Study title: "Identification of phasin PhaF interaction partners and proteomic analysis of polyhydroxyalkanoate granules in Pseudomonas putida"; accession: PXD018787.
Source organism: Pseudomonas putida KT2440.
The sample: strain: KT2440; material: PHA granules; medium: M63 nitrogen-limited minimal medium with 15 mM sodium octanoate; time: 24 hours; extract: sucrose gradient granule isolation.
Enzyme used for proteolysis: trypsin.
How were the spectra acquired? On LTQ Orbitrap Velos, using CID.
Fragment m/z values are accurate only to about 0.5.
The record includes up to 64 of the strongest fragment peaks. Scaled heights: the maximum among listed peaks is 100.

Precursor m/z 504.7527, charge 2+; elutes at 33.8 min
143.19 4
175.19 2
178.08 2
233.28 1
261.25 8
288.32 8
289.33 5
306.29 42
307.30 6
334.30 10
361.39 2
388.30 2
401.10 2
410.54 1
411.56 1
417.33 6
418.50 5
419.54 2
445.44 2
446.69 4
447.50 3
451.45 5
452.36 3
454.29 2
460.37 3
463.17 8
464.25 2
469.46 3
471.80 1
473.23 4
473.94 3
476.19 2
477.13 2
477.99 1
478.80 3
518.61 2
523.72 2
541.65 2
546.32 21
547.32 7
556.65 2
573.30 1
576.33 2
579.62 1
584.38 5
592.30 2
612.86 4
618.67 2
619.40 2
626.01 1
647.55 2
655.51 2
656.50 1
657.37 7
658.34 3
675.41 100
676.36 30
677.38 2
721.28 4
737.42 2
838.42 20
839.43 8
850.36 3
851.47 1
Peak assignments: {"y1": 175.19, "y2": 288.32, "y3": 417.33, "y4": 546.32, "y5": 675.41, "y6": 838.42, "b2": 334.30, "b3": 463.17, "b4": 592.30, "b5": 721.28, "y5-H2O": 657.37, "a1": 143.19, "a2": 306.29, "b3 isotope": 464.25, "y4 isotope": 547.32, "y5 isotope": 676.36, "y6 isotope": 839.43}
Sequences that fit:
1. (cam)-LYEEEIR 0.85
2. anything else 0.15
Calculated mass: 1007.4924 Da; Explained intensity: 70%; Backbone bonds with an ion: 6 of 6